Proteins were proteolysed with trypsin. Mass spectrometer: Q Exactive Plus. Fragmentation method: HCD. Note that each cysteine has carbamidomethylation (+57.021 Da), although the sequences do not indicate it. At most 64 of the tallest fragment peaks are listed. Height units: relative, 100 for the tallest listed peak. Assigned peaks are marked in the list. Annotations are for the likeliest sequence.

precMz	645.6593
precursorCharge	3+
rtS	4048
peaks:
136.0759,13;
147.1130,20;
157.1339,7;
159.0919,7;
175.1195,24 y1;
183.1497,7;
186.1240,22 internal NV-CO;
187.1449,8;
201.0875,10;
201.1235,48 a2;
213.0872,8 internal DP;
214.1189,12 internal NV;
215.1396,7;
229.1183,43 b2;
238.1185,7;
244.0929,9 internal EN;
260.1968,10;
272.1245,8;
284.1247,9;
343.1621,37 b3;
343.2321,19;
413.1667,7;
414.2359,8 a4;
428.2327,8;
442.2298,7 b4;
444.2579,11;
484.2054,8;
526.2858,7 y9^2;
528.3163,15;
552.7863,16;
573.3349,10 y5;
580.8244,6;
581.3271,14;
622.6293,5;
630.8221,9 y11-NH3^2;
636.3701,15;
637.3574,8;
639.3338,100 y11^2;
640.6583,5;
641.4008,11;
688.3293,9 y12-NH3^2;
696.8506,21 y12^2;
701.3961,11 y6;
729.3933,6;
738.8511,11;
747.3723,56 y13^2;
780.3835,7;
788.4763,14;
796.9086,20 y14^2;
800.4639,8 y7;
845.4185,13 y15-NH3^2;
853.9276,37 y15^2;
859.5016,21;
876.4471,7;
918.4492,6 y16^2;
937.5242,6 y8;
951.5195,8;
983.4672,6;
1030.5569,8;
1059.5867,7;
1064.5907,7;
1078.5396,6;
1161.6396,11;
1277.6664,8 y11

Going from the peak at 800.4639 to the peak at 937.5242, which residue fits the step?
The peaks are 137.0603 apart, matching histidine (H) with residue mass 137.0589.

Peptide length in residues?
Residues: 17.

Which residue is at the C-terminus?
The residue is arginine (R).

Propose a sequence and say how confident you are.
1. VENVTDPENHVQGILDR (confidence 99%)

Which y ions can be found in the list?
y1, y5, y6, y7, y8, y9, y11, y12, y13, y14, y15 and y16.

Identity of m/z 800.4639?
What appears at m/z 800.4639 is y7, namely the last 7 residues (VQGILDR), charge 1+.